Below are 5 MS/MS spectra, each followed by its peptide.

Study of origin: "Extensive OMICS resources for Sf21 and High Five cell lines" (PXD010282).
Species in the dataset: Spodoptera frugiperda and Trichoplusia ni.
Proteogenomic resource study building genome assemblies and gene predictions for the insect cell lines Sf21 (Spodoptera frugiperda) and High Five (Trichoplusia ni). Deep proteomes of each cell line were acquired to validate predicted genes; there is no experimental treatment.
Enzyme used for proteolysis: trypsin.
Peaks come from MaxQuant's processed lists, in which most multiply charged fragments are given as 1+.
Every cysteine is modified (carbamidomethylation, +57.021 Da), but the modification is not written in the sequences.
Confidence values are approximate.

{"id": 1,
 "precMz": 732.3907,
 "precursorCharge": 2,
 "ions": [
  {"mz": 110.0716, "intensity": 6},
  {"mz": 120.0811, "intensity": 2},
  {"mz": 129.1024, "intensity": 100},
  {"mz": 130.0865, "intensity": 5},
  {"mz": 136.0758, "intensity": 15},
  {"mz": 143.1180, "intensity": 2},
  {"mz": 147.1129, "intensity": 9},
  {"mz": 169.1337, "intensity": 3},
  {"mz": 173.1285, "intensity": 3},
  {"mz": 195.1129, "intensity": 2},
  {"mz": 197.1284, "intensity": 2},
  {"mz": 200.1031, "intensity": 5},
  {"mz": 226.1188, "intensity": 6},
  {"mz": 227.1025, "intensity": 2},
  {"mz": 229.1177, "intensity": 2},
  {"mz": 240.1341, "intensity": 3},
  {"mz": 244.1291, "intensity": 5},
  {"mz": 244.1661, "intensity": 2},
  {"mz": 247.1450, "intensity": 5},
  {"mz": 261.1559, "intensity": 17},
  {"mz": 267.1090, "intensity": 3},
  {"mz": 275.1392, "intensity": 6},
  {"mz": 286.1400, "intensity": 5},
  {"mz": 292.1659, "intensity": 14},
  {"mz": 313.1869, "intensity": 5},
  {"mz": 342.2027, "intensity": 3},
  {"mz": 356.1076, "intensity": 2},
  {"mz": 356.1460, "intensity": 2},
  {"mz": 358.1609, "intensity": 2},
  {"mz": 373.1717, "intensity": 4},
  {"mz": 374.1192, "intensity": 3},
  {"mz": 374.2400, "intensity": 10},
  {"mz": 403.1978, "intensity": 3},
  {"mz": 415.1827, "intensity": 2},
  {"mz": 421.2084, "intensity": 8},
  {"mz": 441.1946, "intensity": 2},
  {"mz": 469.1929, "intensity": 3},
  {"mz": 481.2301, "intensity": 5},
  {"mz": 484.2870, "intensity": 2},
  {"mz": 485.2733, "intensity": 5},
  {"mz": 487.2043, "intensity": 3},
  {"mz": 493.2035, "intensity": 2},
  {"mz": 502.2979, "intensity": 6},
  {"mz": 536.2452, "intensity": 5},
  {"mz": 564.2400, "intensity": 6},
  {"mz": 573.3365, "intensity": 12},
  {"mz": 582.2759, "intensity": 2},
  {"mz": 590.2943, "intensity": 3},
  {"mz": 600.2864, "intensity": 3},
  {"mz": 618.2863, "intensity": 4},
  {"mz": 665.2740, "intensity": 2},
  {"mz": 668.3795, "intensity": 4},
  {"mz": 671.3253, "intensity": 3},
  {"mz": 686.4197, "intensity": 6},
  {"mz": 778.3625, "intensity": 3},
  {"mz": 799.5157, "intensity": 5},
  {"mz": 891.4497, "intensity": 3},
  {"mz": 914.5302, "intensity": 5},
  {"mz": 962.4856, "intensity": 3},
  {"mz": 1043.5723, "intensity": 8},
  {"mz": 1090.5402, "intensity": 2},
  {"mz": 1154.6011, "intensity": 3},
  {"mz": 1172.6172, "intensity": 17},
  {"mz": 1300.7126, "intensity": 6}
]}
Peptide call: YKEEDLLAQLNK
Confidence: confident
Runners-up: none
PTMs: none | Matched intensity: 75%
What each peak is:
| m/z | ion |
|---|---|
| 129.10 | y1-H2O |
| 130.09 | y1-NH3 |
| 136.08 | imm Y |
| 147.11 | y1 |
| 200.10 | internal-AQ |
| 229.12 | internal-DL |
| 244.13 | y2-NH3 |
| 261.16 | y2 |
| 275.14 | b2-NH3 |
| 292.17 | b2 |
| 313.19 | internal-LAQ |
| 342.20 | internal-DLL |
| 356.11 | internal-EED-H2O |
| 358.16 | internal-EDL |
| 374.12 | internal-EED |
| 374.24 | y3 |
| 403.20 | b3-H2O |
| 421.21 | b3 |
| 484.29 | y4-H2O |
| 485.27 | y4-NH3 |
| 487.20 | internal-EEDL |
| 502.30 | y4 |
| 573.34 | y5 |
| 665.27 | b5 |
| 686.42 | y6 |
| 778.36 | b6 |
| 891.45 | b7 |
| 914.53 | y8 |
| 962.49 | b8 |
| 1043.57 | y9 |
| 1090.54 | b9 |
| 1154.60 | y10-H2O |
| 1172.62 | y10 |
| 1300.71 | y11 |

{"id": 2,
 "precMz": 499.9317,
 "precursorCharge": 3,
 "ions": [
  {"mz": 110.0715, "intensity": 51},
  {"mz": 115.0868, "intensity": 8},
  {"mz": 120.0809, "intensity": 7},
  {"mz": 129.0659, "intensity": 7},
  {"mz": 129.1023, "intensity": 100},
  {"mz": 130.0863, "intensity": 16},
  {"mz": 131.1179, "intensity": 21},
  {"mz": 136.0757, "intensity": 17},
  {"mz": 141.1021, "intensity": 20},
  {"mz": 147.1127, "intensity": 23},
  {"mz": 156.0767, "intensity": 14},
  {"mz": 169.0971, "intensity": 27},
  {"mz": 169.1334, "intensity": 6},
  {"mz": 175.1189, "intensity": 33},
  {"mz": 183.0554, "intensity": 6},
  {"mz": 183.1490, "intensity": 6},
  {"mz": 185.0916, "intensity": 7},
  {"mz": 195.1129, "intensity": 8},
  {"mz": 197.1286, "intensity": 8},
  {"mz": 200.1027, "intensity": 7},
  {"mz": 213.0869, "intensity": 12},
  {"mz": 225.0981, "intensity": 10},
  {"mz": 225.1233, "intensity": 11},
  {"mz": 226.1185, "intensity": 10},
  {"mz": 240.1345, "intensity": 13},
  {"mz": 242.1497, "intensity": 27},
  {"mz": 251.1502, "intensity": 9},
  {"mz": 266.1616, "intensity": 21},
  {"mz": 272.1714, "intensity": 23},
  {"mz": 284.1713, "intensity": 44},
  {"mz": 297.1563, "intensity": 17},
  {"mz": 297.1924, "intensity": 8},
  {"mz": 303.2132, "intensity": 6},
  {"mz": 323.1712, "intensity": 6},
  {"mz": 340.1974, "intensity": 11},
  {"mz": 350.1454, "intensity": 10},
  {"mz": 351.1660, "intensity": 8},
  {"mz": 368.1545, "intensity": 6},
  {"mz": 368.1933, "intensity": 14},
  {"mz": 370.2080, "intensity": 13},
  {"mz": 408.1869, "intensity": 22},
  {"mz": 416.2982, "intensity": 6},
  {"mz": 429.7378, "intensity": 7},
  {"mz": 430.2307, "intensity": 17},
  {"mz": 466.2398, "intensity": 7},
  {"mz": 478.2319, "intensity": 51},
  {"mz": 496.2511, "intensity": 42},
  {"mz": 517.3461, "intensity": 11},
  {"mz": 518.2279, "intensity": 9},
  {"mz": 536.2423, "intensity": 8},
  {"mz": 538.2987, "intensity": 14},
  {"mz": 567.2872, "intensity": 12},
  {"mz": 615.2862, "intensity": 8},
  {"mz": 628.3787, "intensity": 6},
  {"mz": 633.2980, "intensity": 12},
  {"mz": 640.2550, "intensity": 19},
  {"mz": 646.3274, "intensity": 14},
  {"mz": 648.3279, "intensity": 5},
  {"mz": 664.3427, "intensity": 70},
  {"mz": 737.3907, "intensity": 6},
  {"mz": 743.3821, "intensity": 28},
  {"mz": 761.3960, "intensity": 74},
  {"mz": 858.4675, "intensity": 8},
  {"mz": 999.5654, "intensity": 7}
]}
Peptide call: LQQPAAGAPPAPDHK
Confidence: confident
Runners-up: none
PTMs: none | Matched intensity: 69%
What each peak is:
| m/z | ion |
|---|---|
| 110.07 | imm H |
| 129.07 | internal-AG |
| 129.10 | y1-H2O |
| 130.09 | y1-NH3 |
| 141.10 | internal-PA-CO |
| 147.11 | y1 |
| 169.10 | internal-PA |
| 185.09 | internal-PD-CO |
| 195.11 | internal-PP |
| 200.10 | y3^2+ |
| 213.09 | internal-PD |
| 225.12 | b2-NH3 |
| 226.12 | internal-QP |
| 240.13 | internal-PAA |
| 242.15 | b2 |
| 266.16 | y2-H2O |
| 284.17 | y2 |
| 297.16 | internal-QPA |
| 323.17 | internal-GAPP |
| 350.15 | internal-PDH |
| 368.19 | internal-QPAA |
| 370.21 | b3 |
| 478.23 | internal-PPAPD |
| 496.25 | y4 |
| 538.30 | b5 |
| 567.29 | y5 |
| 615.29 | internal-PPAPDH |
| 646.33 | y6-H2O |
| 664.34 | y6 |
| 737.39 | b8 |
| 743.38 | y7-H2O |
| 761.40 | y7 |

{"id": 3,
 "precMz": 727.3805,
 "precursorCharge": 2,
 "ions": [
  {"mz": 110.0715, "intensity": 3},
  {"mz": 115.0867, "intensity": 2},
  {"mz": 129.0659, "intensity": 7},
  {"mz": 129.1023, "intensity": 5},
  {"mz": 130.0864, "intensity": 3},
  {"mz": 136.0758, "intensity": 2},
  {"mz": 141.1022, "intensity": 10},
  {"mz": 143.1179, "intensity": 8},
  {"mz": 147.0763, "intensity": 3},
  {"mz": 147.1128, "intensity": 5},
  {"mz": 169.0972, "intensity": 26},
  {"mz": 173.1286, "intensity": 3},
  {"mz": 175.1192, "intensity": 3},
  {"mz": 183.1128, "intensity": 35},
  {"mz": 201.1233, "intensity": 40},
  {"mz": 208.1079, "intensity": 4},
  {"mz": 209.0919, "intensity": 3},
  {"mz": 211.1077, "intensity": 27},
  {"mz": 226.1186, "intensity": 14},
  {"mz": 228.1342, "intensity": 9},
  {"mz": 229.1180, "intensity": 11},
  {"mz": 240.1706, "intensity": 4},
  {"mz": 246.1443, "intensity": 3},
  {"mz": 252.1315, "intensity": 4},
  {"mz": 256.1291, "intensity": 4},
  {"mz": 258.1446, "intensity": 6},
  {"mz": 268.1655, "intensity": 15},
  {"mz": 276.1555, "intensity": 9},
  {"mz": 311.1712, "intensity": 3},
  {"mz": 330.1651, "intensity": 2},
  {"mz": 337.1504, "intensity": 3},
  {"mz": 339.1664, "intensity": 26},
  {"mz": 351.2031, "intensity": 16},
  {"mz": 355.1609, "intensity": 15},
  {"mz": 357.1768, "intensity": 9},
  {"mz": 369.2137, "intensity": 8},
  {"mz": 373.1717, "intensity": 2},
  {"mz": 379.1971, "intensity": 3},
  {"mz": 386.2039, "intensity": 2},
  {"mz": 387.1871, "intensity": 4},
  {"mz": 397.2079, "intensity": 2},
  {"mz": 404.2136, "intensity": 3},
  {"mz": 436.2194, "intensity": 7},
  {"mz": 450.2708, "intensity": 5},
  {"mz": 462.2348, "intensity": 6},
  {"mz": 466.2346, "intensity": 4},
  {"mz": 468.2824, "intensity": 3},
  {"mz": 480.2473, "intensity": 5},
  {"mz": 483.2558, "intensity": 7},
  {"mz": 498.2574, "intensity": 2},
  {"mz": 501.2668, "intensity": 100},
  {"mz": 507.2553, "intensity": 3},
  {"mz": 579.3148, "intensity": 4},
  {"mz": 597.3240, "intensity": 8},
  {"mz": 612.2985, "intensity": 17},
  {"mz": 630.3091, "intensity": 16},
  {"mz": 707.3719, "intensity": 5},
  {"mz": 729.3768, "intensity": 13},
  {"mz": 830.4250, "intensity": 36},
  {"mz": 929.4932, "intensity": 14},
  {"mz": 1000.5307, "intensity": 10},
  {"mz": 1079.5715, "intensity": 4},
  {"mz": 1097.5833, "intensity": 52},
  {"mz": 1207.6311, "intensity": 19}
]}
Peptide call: EVQPAVTVEPQEK
Confidence: confident
Runners-up: none
PTMs: none | Matched intensity: 80%
What each peak is:
| m/z | ion |
|---|---|
| 129.10 | y1-H2O |
| 130.09 | y1-NH3 |
| 141.10 | internal-PA-CO |
| 147.11 | y1 |
| 169.10 | internal-PA |
| 201.12 | a2 |
| 211.11 | b2-H2O |
| 226.12 | internal-QP |
| 228.13 | internal-VQ |
| 229.12 | b2 |
| 258.14 | y2-H2O |
| 268.17 | internal-PAV |
| 276.16 | y2 |
| 330.17 | internal-TVE |
| 337.15 | internal-EPQ-H2O |
| 339.17 | b3-H2O |
| 355.16 | internal-EPQ |
| 357.18 | b3 |
| 369.21 | internal-PAVT |
| 386.20 | y3-H2O |
| 387.19 | y3-NH3 |
| 404.21 | y3 |
| 436.22 | b4-H2O |
| 468.28 | internal-PAVTV |
| 483.26 | y4-H2O |
| 501.27 | y4 |
| 507.26 | b5-H2O |
| 597.32 | internal-PAVTVE |
| 612.30 | y5-H2O |
| 630.31 | y5 |
| 707.37 | b7-H2O |
| 729.38 | y6 |
| 830.43 | y7 |
| 929.49 | y8 |
| 1000.53 | y9 |
| 1079.57 | y10-H2O |
| 1097.58 | y10 |
| 1207.63 | y11-H2O |

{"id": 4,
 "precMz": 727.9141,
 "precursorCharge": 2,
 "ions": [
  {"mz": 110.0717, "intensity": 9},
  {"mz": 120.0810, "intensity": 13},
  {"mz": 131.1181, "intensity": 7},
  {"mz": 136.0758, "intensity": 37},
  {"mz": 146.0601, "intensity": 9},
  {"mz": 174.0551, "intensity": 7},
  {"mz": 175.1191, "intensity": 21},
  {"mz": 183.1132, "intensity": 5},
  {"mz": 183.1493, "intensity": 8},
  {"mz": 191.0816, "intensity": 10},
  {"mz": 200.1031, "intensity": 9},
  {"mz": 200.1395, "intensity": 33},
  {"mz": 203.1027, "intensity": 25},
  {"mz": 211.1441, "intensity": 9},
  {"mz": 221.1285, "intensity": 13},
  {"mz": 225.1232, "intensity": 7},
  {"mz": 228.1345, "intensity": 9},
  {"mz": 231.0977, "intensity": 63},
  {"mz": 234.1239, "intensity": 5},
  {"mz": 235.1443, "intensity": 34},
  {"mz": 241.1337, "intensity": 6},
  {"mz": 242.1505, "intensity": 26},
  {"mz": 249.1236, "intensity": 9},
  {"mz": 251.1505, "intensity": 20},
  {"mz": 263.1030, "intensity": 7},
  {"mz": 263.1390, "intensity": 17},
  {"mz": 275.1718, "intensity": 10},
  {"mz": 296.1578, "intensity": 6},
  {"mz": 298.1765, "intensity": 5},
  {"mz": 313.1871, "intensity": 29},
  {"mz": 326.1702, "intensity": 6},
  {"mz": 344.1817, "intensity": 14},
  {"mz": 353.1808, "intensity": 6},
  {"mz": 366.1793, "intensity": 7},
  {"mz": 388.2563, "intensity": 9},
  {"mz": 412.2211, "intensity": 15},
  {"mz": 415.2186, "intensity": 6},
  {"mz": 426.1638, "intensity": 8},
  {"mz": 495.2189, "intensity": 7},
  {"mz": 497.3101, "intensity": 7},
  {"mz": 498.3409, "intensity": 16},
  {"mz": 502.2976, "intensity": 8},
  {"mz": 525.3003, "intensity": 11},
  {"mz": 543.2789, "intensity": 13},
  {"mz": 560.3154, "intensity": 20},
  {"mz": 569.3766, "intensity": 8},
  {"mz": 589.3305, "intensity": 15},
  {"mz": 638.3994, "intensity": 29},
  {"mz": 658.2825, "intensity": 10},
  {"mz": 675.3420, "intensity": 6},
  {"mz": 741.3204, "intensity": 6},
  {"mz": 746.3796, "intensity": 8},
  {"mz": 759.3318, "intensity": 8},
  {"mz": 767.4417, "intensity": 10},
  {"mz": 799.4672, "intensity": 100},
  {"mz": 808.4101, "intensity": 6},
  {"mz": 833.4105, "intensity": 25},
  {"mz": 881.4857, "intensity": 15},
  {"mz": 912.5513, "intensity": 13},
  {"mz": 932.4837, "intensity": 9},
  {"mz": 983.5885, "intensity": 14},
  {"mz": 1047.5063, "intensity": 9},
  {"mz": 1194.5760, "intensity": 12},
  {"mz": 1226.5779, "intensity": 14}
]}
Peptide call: TELQAIPLSNIGAK
Confidence: confident
Runners-up: none
PTMs: none | Matched intensity: 44% | Protein match: Protein SYS1 homolog (LOC118277491, A0A2H1V991)
What each peak is:
| m/z | ion |
|---|---|
| 200.14 | y2-H2O |
| 203.10 | a2 |
| 231.10 | b2 |
| 242.15 | internal-IGA |
| 275.17 | y3 |
| 298.18 | internal-PLS |
| 313.19 | internal-LQA |
| 326.17 | b3-H2O |
| 344.18 | b3 |
| 388.26 | y4 |
| 412.22 | internal-PLSN |
| 502.30 | y5 |
| 525.30 | internal-PLSNI |
| 543.28 | b5 |
| 589.33 | y6 |
| 799.47 | y8 |
| 912.55 | y9 |
| 983.59 | y10 |

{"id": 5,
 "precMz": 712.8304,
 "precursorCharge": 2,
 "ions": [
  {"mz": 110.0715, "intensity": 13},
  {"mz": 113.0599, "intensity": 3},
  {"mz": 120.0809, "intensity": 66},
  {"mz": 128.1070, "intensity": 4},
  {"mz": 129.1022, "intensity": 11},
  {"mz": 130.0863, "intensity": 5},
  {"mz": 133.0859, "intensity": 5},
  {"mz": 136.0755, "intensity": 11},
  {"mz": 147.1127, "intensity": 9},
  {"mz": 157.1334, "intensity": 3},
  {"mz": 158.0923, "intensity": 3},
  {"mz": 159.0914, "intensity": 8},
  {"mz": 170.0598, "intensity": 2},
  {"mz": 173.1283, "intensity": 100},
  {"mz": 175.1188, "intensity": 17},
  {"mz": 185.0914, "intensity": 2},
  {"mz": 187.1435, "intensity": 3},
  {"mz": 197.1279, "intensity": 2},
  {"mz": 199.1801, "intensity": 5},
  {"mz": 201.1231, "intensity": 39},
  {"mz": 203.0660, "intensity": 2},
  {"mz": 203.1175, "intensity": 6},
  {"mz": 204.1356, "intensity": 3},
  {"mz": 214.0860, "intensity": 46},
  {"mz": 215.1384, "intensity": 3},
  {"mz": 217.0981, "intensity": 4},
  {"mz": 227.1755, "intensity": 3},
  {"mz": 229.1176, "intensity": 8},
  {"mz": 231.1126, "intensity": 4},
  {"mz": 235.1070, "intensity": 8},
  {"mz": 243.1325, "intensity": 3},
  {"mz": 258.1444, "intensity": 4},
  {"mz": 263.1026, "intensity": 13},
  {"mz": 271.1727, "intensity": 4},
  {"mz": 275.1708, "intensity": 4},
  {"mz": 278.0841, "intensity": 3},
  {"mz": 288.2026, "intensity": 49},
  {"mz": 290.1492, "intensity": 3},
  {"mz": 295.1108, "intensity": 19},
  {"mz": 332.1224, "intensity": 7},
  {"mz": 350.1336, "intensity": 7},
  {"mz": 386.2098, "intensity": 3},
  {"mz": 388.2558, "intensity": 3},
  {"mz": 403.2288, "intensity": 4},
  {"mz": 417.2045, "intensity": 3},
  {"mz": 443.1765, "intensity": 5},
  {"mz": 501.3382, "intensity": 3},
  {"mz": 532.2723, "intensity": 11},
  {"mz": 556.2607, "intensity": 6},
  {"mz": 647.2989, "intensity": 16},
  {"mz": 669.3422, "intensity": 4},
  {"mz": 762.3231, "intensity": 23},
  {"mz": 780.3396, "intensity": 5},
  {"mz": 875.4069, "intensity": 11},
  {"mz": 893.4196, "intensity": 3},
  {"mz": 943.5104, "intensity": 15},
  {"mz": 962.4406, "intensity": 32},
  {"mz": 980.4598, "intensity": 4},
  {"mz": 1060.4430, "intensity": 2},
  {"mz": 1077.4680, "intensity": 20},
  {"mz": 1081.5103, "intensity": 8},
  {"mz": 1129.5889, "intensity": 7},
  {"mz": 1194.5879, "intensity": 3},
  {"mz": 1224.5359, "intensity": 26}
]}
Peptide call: SIFDSLDDEDLR
Confidence: confident
Runners-up: none
PTMs: none | Matched intensity: 64%
What each peak is:
| m/z | ion |
|---|---|
| 120.08 | imm F |
| 158.09 | y1-NH3 |
| 173.13 | a2 |
| 175.12 | y1 |
| 201.12 | b2 |
| 203.07 | internal-DS |
| 229.12 | internal-LD |
| 235.11 | internal-FD-CO |
| 263.10 | internal-FD |
| 271.17 | y2-NH3 |
| 288.20 | y2 |
| 332.12 | internal-FDS-H2O |
| 350.13 | internal-FDS |
| 403.23 | y3 |
| 532.27 | y4 |
| 647.30 | y5 |
| 762.32 | y6 |
| 875.41 | y7 |
| 962.44 | y8 |
| 1060.44 | y9-NH3 |
| 1077.47 | y9 |
| 1224.54 | y10 |